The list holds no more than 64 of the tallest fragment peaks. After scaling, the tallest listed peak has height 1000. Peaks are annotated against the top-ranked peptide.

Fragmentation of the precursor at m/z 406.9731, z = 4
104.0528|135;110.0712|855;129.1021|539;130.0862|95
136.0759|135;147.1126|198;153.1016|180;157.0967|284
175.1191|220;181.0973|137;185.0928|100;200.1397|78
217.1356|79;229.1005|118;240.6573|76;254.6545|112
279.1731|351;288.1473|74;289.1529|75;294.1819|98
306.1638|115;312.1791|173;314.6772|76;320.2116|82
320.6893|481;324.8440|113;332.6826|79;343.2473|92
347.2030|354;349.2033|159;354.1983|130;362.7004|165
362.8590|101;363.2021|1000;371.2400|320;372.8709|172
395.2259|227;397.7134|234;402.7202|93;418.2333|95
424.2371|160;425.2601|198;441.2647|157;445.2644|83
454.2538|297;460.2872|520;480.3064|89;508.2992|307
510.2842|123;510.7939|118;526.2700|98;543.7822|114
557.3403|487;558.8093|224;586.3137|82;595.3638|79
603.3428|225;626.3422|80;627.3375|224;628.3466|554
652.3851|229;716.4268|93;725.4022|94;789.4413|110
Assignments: 147.11 is y1; 603.34 is y5; 716.43 is y6; 424.24 is y7²⁺; 129.10 is b2²⁺; 130.09 is y1-NH3; 586.31 is y5-NH3; 104.05 is imm M; 136.08 is imm Y
Proposed sequence: KKSDYGVMLAEKQK 90%
Modifications: none
Formula: C71H121N19O22S
Calculated monoisotopic mass: 1623.8654 Da
Precursor error: -1.3 ppm
Bond coverage: 5 of 13
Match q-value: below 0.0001
Protein's organism: Akkermansia muciniphila
Observed mass: 1623.863 Da
Order taken from the database: S3-V7, A10-Q13

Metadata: Species sampled: Akkermansia muciniphila ATCC BAA-835. Sample details: strain: MucT (ATCC BAA-835); material: cells; medium: basal medium; treatment: vehicle control; time: 21 h. Proteins were digested with trypsin. Run on Orbitrap Exploris 480, fragmented with HCD.